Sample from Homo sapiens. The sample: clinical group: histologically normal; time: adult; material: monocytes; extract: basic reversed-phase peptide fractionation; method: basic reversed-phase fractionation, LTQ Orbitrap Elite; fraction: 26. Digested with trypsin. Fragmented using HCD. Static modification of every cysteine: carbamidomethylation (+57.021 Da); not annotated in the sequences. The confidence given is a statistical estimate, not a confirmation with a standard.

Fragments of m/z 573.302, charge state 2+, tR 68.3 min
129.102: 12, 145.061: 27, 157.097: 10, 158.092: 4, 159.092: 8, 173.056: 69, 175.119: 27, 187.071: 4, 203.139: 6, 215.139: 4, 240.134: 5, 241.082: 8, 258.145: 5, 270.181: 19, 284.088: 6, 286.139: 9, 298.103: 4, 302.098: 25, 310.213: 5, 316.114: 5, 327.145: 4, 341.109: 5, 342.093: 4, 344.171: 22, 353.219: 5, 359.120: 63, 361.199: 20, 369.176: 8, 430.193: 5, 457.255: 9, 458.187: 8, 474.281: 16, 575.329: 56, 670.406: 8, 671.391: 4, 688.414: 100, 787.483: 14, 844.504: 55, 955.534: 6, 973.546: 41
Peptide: [Carbamyl]-EEGVLTLWR
Conf.: 0.99
PTMs: carbamylation on the N-terminus
Chemical formula: C51H80N14O16
Theoretical neutral mass: 1144.5877 Da
Intensity explained: 92%
Bond coverage: 8 of 8
From protein: Mitochondrial 2-oxoglutarate/malate carrier protein (SLC25A11, Q02978)
Location: 174-182
Species: Homo sapiens
Annotated peaks:
129.102: 12 internal GV-CO, 145.061: 27 a1, 157.097: 10 internal GV, 158.092: 4 y1-NH3, 159.092: 8 Imm-W, 173.056: 69 b1, 175.119: 27 y1, 187.071: 4 internal EG, 203.139: 6 none, 215.139: 4 internal LT, 240.134: 5 none, 241.082: 8 none, 258.145: 5 none, 270.181: 19 internal GVL, 284.088: 6 b2-H2O, 286.139: 9 internal EGV, 298.103: 4 none, 302.098: 25 b2, 310.213: 5 none, 316.114: 5 none, 327.145: 4 none, 341.109: 5 b3-H2O, 342.093: 4 none, 344.171: 22 y2-NH3, 353.219: 5 none, 359.120: 63 b3, 361.199: 20 y2, 369.176: 8 none, 430.193: 5 a4, 457.255: 9 y3-NH3, 458.187: 8 b4, 474.281: 16 y3, 575.329: 56 y4, 670.406: 8 y5-H2O, 671.391: 4 y5-NH3, 688.414: 100 y5, 787.483: 14 y6, 844.504: 55 y7, 955.534: 6 y8-H2O, 973.546: 41 y8